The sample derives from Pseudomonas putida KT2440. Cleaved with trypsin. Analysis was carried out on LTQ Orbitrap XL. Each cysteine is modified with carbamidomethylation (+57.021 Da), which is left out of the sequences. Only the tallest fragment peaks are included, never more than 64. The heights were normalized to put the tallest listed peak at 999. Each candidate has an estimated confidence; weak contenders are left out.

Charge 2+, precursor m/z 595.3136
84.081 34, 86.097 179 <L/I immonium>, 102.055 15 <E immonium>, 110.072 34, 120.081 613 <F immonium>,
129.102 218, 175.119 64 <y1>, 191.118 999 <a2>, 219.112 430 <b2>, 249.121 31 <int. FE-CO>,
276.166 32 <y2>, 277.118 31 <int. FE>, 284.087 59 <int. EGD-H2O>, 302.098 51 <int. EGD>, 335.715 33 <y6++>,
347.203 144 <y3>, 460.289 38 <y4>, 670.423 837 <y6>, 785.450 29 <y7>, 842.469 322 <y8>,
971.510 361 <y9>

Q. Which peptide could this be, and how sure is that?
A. AFEGDPLLATR (confident, 99%)

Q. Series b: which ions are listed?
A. b2.